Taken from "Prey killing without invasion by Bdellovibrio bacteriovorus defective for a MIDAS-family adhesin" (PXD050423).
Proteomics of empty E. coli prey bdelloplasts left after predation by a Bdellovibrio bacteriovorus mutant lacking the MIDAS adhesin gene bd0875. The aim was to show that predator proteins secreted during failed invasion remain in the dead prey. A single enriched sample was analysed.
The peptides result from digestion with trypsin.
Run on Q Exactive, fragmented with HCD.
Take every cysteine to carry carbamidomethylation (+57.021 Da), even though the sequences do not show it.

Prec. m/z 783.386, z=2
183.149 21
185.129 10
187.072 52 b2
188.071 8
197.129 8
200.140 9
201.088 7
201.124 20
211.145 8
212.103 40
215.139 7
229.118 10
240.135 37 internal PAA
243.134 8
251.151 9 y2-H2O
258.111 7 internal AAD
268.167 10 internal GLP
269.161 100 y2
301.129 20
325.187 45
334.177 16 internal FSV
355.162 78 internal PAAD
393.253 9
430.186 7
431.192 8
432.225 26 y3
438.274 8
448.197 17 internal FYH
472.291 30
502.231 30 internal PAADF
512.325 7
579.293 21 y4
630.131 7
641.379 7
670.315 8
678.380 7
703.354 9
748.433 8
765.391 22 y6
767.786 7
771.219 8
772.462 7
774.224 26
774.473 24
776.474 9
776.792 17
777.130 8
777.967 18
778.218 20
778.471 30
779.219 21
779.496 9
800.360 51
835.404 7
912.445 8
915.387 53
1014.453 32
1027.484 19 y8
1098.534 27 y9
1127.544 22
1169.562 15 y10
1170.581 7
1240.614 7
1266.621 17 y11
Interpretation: EGLPAADFSVFYHL [secure]
PTMs: none; Formula: C75H104N16O21; Calculated monoisotopic mass: 1564.7562 Da; Share of listed intensity explained: 41%; Bonds covered: 9 of 13; Observed mass: 1564.757 Da; Termini: one end was not made by the enzyme; Residues whose order the peaks leave open: E1-G2, D7-F8, S9-V10, H13-L14